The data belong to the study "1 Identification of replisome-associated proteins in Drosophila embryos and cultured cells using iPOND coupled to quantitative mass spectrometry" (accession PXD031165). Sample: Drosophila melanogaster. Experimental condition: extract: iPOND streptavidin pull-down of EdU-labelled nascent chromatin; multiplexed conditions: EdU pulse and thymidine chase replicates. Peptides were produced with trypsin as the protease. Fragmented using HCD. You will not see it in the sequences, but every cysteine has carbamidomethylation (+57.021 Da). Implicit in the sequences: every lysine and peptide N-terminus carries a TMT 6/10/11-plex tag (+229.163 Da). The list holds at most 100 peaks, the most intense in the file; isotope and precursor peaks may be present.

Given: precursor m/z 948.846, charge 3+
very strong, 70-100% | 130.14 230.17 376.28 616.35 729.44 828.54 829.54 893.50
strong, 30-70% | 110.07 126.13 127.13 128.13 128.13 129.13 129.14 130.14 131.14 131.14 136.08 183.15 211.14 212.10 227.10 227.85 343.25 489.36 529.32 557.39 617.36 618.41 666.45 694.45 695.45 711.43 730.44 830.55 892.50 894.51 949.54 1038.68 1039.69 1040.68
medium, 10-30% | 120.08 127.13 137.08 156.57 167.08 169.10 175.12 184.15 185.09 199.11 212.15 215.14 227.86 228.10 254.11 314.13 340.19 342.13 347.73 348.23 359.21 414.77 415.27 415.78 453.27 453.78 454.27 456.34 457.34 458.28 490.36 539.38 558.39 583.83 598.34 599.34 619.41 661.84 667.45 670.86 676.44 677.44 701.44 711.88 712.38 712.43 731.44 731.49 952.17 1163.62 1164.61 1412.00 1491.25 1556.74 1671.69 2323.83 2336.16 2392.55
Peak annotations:
| m/z | ion |
|---|---|
| 376.28 | y1 +K |
| 489.36 | y2 +L |
| 618.41 | y3 +E |
| 731.49 | y4 +L |
| 828.54 | y5 +P |
| 414.77 | y5++ |
| 1038.68 | y7 +PL |
| 359.21 | b1 +E |
| 458.28 | b2 +V |
| 529.32 | b3 +A |
| 616.35 | b4 +S |
| 729.44 | b5 +I |
| 892.50 | b6 +Y |
| 1163.62 | b9 +PSS |
| 598.34 | b4-H2O |
| 711.43 | b5-H2O |
| 701.44 | a5 |
| 314.13 | internal SPE |
| 340.19 | internal PLE |
| 342.13 | internal PED |
| 453.27 | internal LPLE |
| 136.08 | Imm-Y |
| 230.17 | intact tag |
| 126.13 | tag reporter |
| 127.13 | tag reporter |
| 127.13 | tag reporter |
| 128.13 | tag reporter |
| 128.13 | tag reporter |
| 129.13 | tag reporter |
| 129.14 | tag reporter |
| 130.14 | tag reporter |
| 130.14 | tag reporter |
| 131.14 | tag reporter |
| 131.14 | tag reporter |
| 137.08 | Imm-Y 13C |
| 415.27 | y5++ 13C |
| 415.78 | y5++ 13C2 |
| 490.36 | y2 13C |
| 599.34 | b4-H2O 13C |
| 617.36 | b4 13C |
| 619.41 | y3 13C |
| 712.43 | b5-H2O 13C |
| 730.44 | b5 13C |
| 731.44 | b5 13C2 |
| 829.54 | y5 13C |
| 830.55 | y5 13C2 |
| 1039.69 | y7 13C |
| 1040.68 | y7 13C2 |
Best hit: EVASIYPSSPEDGSSAPLPLELK
Reliability: very high
Other candidates: none in contention
PTMs: only the fixed ones; Calculated monoisotopic mass: 2843.5210 Da; Bond coverage: 13 of 22; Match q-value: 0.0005; Observed mass: 2843.516 Da